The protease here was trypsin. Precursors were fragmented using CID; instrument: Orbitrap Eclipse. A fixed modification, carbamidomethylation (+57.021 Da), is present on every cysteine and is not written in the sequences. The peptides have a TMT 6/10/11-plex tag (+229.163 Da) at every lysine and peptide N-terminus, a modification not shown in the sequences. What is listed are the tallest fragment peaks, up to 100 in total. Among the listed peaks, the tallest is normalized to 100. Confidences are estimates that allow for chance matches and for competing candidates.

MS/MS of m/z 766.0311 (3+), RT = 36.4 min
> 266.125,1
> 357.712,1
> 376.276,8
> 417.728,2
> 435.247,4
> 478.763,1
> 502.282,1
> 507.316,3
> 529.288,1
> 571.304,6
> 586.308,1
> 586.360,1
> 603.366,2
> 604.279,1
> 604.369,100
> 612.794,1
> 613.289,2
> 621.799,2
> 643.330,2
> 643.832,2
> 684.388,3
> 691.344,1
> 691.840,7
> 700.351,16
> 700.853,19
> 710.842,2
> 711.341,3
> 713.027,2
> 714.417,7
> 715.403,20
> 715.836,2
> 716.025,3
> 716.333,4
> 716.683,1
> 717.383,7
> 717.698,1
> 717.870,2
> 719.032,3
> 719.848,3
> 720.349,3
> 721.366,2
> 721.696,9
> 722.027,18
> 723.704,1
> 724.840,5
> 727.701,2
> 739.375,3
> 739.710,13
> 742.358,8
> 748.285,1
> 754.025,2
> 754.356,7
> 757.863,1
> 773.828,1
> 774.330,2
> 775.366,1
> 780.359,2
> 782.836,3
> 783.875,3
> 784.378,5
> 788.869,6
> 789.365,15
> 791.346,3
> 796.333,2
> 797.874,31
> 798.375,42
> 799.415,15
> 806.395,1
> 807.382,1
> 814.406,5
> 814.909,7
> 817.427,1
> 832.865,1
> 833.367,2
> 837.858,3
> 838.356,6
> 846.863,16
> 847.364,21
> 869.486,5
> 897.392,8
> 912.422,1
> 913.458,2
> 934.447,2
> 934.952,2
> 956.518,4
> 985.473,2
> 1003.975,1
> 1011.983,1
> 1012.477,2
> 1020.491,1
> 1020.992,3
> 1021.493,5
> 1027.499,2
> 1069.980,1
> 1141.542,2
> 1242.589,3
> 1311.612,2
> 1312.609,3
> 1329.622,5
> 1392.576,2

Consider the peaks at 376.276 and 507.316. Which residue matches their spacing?
Gap of 131.040 observed, consistent with residue mass 131.040 for methionine (M).

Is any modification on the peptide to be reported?
Yes, as follows: phosphorylation on S5.

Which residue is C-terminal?
Lysine, written K.

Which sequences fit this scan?
TGGGS(+79.97)LDNNNTSHQPMK
Match confidence: 0.99
Other possibilities: none found

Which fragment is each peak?
604.369 y3 | 798.375 b14-H3PO4(2+) 13C | 797.874 b14-H3PO4(2+) | 847.364 b14(2+) 13C | 715.403 y4-NH3 | 700.853 y10(2+) 13C | 700.351 y10(2+) | 846.863 b14(2+) | 799.415 b7-H3PO4 | 376.276 y1 | 897.392 b7 | 691.840 y10-NH3(2+) | 714.417 y4-H2O | 814.909 y12(2+) 13C | 571.304 b5-H3PO4 | 838.356 b14-NH3(2+) | 869.486 y5 | 1329.622 b12-H3PO4 | 814.406 y12(2+) | 435.247 y5(2+) | 956.518 y6 | 684.388 b6-H3PO4 | 1242.589 b11-H3PO4 | 507.316 y2 | 837.858 b14-H2O(2+) | 782.836 b13(2+) | 934.952 y16-H3PO4(2+) 13C | 1141.542 b10-H3PO4 | 1027.499 b9-H3PO4 | 774.330 b13-H2O(2+) 13C | 913.458 b8-H3PO4 | 643.832 y9(2+) 13C | 934.447 y16-H3PO4(2+) | 643.330 y9(2+) | 586.360 y3-H2O | 478.763 y6(2+) | 586.308 y8(2+) | 773.828 b13-H2O(2+) | 502.282 b4 | 529.288 y7(2+) | 266.125 HQ internal | 691.344 y10-H2O(2+) | 757.863 y11(2+)

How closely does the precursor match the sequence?
The m/z should be 766.0313 in theory, so the error is -0.3 ppm.

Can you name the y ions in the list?
y1, y2, y3, y5, y6, y7, y8, y9, y10, y11 and y12.

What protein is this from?
Chromodomain-helicase-DNA-binding protein 1 homolog, putative (PF3D7_1023900, Q8IJG6), residues 310 to 326.